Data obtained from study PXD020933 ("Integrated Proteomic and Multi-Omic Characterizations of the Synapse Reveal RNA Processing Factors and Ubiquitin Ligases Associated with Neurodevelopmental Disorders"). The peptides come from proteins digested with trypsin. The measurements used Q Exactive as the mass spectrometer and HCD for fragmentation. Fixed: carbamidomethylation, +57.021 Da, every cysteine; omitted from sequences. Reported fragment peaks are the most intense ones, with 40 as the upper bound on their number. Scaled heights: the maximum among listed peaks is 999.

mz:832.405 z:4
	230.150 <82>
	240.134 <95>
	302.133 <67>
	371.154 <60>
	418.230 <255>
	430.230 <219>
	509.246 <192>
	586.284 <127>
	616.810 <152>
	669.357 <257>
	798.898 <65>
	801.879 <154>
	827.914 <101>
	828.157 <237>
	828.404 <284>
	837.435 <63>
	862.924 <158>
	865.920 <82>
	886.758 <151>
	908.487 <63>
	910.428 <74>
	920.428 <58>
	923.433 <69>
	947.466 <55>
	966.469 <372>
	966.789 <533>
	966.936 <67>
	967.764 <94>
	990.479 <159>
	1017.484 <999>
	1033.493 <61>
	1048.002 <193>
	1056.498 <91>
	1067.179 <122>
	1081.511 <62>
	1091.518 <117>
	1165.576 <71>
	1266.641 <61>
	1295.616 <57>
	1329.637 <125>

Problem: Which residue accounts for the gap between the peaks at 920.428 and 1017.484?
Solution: Peak-to-peak difference 97.056; matches proline (P), residue mass 97.053.

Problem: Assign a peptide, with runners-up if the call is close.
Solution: KTEAPAAPAAQETKSDGAPASDSKPGSSEAAPSSK
ID confidence: 0.99
Other contenders: none

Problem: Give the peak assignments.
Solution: {"y4": 418.230, "y10": 920.428, "y11": 1017.484, "y11++": 509.246, "y13++": 616.810, "y17++": 801.879, "y19++": 865.920, "y20++": 923.433, "y21++": 966.936, "y23++": 1081.511, "y28++": 1329.637, "y28+++": 886.758, "y29+++": 910.428, "y31+++": 966.469, "b2": 230.150, "b4": 430.230, "b7": 669.357, "b9": 837.435, "b10": 908.487, "b12": 1165.576, "b13": 1266.641, "b16++": 798.898, "b18++": 862.924, "b21++": 990.479, "b22++": 1048.002, "b23++": 1091.518, "y18-H2O++": 828.404, "prec-H2O++++": 827.914, "prec-NH3++++": 828.157, "int APA": 240.134, "int TEA": 302.133, "int PASD": 371.154, "int PASDSK": 586.284}